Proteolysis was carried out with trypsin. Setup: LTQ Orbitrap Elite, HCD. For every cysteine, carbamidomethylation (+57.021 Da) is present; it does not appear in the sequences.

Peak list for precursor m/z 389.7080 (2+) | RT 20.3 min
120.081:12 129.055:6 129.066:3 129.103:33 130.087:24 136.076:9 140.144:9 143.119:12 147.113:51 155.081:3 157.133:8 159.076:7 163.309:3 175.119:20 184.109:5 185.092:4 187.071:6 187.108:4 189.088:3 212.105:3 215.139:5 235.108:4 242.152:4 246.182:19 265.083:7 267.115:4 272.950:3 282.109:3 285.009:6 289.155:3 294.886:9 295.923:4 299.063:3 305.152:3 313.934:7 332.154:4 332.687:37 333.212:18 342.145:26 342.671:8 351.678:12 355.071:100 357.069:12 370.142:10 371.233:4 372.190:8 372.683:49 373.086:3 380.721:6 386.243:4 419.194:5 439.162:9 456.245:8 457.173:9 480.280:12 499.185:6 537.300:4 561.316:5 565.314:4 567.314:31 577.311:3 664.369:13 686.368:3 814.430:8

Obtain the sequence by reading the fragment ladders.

Charge 2+ and m/z 389.7080 put the neutral mass of the precursor at 777.401 Da.

The y series goes from the C-terminus, and its starting value is water plus a proton (19.018):
y1 147.113: +128.095 = K
y2 246.182: +99.069 = V
y3 333.212: +87.030 = S
y4 480.280: +147.068 = F
y5 567.314: +87.034 = S
y6 664.369: +97.055 = P
Going from the last y ion to the whole peptide (MH+): 114.04 = N

This spectrum was matched to NPSFSVK, which has a computed mass of 777.402 Da.

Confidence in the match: confident, 99%
Peak assignments: y1 at 147.113, y6++ at 332.687, y1-H2O at 129.103, y5 at 567.314, y1-NH3 at 130.087, y2 at 246.182, y3 at 333.212, y6 at 664.369, imm(F) at 120.081, y4 at 480.280, int. PSFS at 419.194, a2 at 184.109, b3-NH3 at 282.109, b2 at 212.105